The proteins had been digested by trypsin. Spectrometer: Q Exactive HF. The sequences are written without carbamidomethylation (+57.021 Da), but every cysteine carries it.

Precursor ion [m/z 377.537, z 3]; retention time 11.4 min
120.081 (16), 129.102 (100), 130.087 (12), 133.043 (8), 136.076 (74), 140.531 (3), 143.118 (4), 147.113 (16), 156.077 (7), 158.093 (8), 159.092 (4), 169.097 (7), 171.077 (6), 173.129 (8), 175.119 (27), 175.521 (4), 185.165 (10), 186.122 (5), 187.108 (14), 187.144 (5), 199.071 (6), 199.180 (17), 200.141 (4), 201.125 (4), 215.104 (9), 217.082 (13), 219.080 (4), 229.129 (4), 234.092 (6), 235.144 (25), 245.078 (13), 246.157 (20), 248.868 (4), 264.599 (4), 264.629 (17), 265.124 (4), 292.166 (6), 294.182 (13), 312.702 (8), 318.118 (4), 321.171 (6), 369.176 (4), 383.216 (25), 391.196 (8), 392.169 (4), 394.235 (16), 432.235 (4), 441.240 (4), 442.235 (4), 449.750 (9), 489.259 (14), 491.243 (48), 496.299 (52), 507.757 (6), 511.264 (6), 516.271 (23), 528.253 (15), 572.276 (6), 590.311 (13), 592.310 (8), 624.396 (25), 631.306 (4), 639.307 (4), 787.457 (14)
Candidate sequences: {"VDEYKLHAR": "high"}
PTMs: none
Intensity explained: 39%
Backbone bonds with an ion: 8 of 8
Observed mass: 1129.589 Da
Peptide ends: one end was not made by the enzyme
Stretches of unproven order: none
Fragment annotation: {"175.119": "y1", "246.157": "y2", "383.216": "y3", "496.299": "y4", "624.396": "y5", "312.702": "y5++", "787.457": "y6", "394.235": "y6++", "516.271": "y8++", "215.104": "b2", "158.093": "y1-NH3", "229.129": "y2-NH3", "449.750": "y7-H2O++", "507.757": "y8-NH3++", "187.108": "a2", "136.076": "immonium Y"}